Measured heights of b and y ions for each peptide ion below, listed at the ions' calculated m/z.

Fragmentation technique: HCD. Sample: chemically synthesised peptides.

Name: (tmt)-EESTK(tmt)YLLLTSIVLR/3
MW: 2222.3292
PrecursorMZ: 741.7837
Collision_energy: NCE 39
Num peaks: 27
175.119 100 y1+
288.203 9 y2+
359.213 26 b1+
387.271 9 y3+
488.255 20 b2+
500.355 6 y4+
517.300 37 b5++
575.287 6 b3+
587.388 11 y5+
598.832 57 b6++
655.374 77 b7++
676.335 6 b4+
688.435 23 y6+
711.916 74 b8++
768.458 34 b9++
774.508 6 y11++
801.519 26 y7+
818.982 20 b10++
825.032 6 y12++
862.498 17 b11++
868.548 11 y13++
914.603 20 y8+
933.069 11 y14++
968.574 6 b13++
1025.116 11 b14++
1027.687 11 y9+
1190.751 9 y10+

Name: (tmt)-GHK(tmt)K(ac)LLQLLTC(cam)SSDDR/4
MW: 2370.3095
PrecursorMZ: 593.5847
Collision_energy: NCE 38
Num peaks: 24
175.119 17 y1+
290.146 25 y2+
317.876 38 b4+++
355.571 43 b5+++
370.137 4 y6++
391.258 9 b3++
393.266 21 b6+++
405.173 3 y3+
420.661 2 y7++
424.251 2 b2+
435.952 36 b7+++
473.646 8 b8+++
476.311 32 b4++
492.205 8 y4+
532.853 50 b5++
579.237 24 y5+
589.395 69 b6++
653.424 100 b7++
709.966 27 b8++
739.268 25 y6+
766.508 4 b9++
840.315 46 y7+
953.399 14 y8+
1066.483 6 y9+

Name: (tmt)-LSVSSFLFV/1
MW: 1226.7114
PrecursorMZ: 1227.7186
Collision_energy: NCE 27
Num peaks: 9
265.155 1 y2+
343.254 20 b1+
430.286 21 b2+
529.355 36 b3+
616.387 31 b4+
703.419 36 b5+
850.487 72 b6+
963.571 100 b7+
1110.640 60 b8+

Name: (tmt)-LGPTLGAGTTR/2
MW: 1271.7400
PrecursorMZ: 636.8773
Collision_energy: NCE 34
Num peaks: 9
175.119 60 y1+
343.254 100 b1+
400.276 60 b2+
562.294 20 y6+
598.376 20 b4+
711.460 20 b5+
839.519 20 b7+
873.479 40 y9+
930.500 100 y10+

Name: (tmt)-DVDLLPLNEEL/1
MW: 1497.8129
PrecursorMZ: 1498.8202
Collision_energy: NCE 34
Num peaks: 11
345.197 14 b1+
444.266 8 b2+
559.292 100 b3+
672.377 79 b4+
714.367 8 y6+
785.461 64 b5+
882.513 4 b6+
995.597 4 b7+
1109.640 2 b8+
1238.683 1 b9+
1367.726 2 b10+

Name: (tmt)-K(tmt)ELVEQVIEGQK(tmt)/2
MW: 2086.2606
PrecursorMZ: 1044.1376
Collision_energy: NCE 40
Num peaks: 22
376.276 92 y1+
504.334 12 y2+
561.356 100 y3+
587.428 33 b1+
593.366 23 b6++
642.900 7 b7++
690.398 26 y4+
716.471 49 b2+
803.482 19 y5+
829.555 39 b3+
902.551 26 y6+
928.623 27 b4+
1030.609 13 y7+
1057.666 38 b5+
1159.652 9 y8+
1185.724 49 b6+
1258.720 6 y9+
1284.793 24 b7+
1371.804 5 y10+
1397.877 11 b8+
1526.919 10 b9+
1583.941 3 b10+

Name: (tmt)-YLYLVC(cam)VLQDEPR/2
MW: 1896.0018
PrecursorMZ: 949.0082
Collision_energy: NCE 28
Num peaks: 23
175.119 7 y1+
272.172 100 y2+
393.234 42 b1+
401.214 65 y3+
506.318 46 b2+
516.241 6 y4+
644.300 11 y5+
669.381 36 b3+
757.384 10 y6+
782.465 36 b4+
856.452 7 y7+
881.533 38 b5+
1016.483 30 y8+
1041.564 9 b6+
1115.551 23 y9+
1140.632 12 b7+
1228.635 15 y10+
1253.717 7 b8+
1381.775 3 b9+
1391.699 17 y11+
1496.802 16 b10+
1504.783 12 y12+
1625.845 12 b11+

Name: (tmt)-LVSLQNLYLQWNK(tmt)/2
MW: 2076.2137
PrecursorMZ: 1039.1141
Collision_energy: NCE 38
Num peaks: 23
343.254 100 b1+
376.276 48 y1+
442.323 69 b2+
490.319 51 y2+
529.355 60 b3+
642.439 31 b4+
676.398 55 y3+
770.497 34 b5+
804.457 39 y4+
818.456 1 y11++
884.540 46 b6+
917.541 28 y5+
997.624 36 b7+
1080.604 22 y6+
1160.688 21 b8+
1193.688 8 y7+
1273.772 12 b9+
1307.731 9 y8+
1401.830 7 b10+
1435.790 6 y9+
1548.874 3 y10+
1635.906 5 y11+
1734.974 2 y12+

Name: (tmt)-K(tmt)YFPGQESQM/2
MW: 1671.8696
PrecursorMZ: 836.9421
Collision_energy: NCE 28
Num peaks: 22
150.058 1 y1+
278.117 10 y2+
365.149 7 y3+
494.192 2 y4+
526.321 6 b5++
587.428 18 b1+
590.350 32 b6++
622.250 2 y5+
654.871 80 b7++
679.272 1 y6+
698.387 64 b8++
750.491 22 b2+
762.417 100 b9++
776.324 50 y7+
897.560 56 b3+
923.393 7 y8+
994.613 1 b4+
1051.634 6 b5+
1086.456 1 y9+
1179.693 10 b6+
1308.735 12 b7+
1395.767 8 b8+

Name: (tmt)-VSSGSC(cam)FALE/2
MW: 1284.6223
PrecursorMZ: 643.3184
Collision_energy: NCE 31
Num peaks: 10
148.060 20 y1+
261.145 40 y2+
329.239 4 b1+
332.182 3 y3+
560.324 8 b4+
647.356 16 b5+
807.387 80 b6+
954.455 46 b7+
1025.492 100 b8+
1138.576 4 b9+

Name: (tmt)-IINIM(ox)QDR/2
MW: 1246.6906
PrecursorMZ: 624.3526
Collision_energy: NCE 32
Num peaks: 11
175.119 100 y1+
290.146 6 y2+
343.254 62 b1+
418.204 10 y3+
456.338 28 b2+
570.381 43 b3+
683.465 37 b4+
792.367 7 y6+
830.501 12 b5+
905.451 25 y7+
1073.586 15 b7+

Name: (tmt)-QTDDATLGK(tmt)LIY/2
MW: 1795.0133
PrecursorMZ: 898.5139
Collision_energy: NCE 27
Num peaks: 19
358.229 17 b1+
459.276 5 b2+
574.303 27 b3+
689.330 41 b4+
694.893 35 b9++
751.435 65 b10++
760.367 6 b5+
765.507 3 y4+
807.977 100 b11++
822.529 13 y5+
861.415 8 b6+
935.613 5 y6+
974.499 7 b7+
1031.521 4 b8+
1036.660 4 y7+
1107.698 24 y8+
1222.724 15 y9+
1337.751 4 y10+
1438.799 10 y11+

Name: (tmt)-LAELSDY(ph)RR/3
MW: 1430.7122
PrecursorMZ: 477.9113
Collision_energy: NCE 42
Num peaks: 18
166.114 2 y2++
175.119 35 y1+
287.629 100 y3++
331.220 1 y2+
343.254 33 b1+
345.142 3 y4++
388.658 4 y5++
414.291 45 b2+
445.200 6 y6++
509.721 1 y7++
543.334 42 b3+
545.240 5 y8++
574.250 3 y3+
656.418 4 b4+
689.277 2 y4+
776.309 3 y5+
858.477 4 b6+
889.393 1 y6+